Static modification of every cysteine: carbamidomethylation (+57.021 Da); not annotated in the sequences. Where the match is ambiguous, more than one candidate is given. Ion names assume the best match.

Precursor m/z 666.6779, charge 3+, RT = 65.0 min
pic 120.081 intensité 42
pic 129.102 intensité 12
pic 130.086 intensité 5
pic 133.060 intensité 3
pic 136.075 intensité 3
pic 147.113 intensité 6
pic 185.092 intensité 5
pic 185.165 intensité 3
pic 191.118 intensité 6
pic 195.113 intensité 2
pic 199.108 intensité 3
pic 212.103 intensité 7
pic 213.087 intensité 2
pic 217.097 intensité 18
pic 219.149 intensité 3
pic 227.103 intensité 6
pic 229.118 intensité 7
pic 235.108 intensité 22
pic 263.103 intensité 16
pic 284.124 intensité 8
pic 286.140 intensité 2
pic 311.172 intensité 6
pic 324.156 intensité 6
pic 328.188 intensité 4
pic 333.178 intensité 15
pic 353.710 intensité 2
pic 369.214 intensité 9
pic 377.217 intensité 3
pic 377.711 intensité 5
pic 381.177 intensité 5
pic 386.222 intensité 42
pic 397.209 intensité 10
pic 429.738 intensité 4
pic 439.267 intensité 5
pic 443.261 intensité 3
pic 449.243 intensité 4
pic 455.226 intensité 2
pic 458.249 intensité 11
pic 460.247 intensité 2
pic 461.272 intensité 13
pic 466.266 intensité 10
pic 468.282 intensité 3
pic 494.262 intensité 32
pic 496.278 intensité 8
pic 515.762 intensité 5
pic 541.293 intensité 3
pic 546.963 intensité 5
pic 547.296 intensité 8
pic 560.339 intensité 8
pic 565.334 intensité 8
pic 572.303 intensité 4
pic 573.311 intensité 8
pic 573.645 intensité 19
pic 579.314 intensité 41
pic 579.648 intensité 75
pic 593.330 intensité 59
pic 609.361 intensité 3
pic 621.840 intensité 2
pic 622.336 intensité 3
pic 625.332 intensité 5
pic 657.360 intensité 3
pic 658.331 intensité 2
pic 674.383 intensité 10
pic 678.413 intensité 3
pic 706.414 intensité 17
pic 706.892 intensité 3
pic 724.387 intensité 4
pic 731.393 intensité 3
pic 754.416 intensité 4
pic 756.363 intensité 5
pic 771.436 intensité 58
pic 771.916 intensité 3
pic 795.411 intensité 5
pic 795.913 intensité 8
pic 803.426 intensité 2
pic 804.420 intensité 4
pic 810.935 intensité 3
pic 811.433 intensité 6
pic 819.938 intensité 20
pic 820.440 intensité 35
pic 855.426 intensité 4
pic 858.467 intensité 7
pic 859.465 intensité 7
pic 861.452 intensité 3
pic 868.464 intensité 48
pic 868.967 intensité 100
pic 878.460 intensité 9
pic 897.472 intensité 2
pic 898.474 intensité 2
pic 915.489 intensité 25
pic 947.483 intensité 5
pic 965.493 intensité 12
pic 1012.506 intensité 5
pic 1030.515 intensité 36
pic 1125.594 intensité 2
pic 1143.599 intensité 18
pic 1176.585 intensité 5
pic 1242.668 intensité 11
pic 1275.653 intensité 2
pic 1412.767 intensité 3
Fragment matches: 147.113 (y1+ +K), 333.178 (y3+ +GE), 461.272 (y4+ +K), 560.339 (y5+ +V), 674.383 (y6+ +N), 771.436 (y7+ +P), 386.222 (y7++), 858.467 (y8+ +S), 429.738 (y8++), 915.489 (y9+ +G), 458.249 (y9++), 1030.515 (y10+ +D), 515.762 (y10++), 1143.599 (y11+ +I), 572.303 (y11++), 1242.668 (y12+ +V), 621.840 (y12++), 1412.767 (y14+ +GI), 706.892 (y14++), 819.938 (y16++ +PE), 546.963 (y16+++), 868.464 (y17++ +P), 579.314 (y17+++), 263.103 (b2+ +FD), 756.363 (b7+), 855.426 (b8+ +V), 129.102 (y1-H2O+), 130.086 (y1-NH3+), 443.261 (y4-H2O+), 657.360 (y6-NH3+), 754.416 (y7-NH3+), 377.217 (y7-H2O++), 377.711 (y7-NH3++), 897.472 (y9-H2O+), 449.243 (y9-H2O++), 1012.506 (y10-H2O+), 1125.594 (y11-H2O+), 810.935 (y16-H2O++), 811.433 (y16-NH3++), 859.465 (y17-H2O++), 235.108 (a2+), 185.092 (int(SP)), 195.113 (int(PP)), 199.108 (int(PE-CO)), 212.103 (int(PN)), 213.087 (int(DP)), 227.103 (int(PE)), 229.118 (int(ID)), 284.124 (int(PEG)), 286.140 (int(IDG)), 311.172 (int(PNV)), 324.156 (int(PPE)), 328.188 (int(VID)), 381.177 (int(PPEG)), 397.209 (int(PEGI)), 439.267 (int(PNVK)), 494.262 (int(PPEGI)), 496.278 (int(PEGIV)), 593.330 (int(PPEGIV)), 609.361 (int(PEGIVI)), 625.332 (int(PNVKGE)), 120.081 (imm F), 547.296 (y16+++ 13C), 579.648 (y17+++ 13C), 622.336 (y12++ 13C), 820.440 (y16++ 13C), 898.474 (y9-H2O+ 13C)
Best candidate: FDPPEGIVIDGSPNVKGEK
Confidence: 0.99
Other candidates: -
Chemical formula: C89H140N22O30
Precursor mass error: +0.6 ppm
Matched intensity: 75%
Cleavages seen: 14 of 18
Species: Pisum sativum
Precursor neutral mass: 1997.012 Da
Order not shown by the fragments: F1-D2, P4-E5, G6-I7, G17-E18

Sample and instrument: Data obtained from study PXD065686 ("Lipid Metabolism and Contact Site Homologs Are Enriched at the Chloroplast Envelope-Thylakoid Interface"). The origin of the sample is Lathyrus oleraceus. Conditions of this sample: material: chloroplast membrane fraction; extract: sucrose gradient membrane fraction, in-gel tryptic digest. The protein sample was treated with trypsin for digestion. The instrument was Orbitrap Eclipse.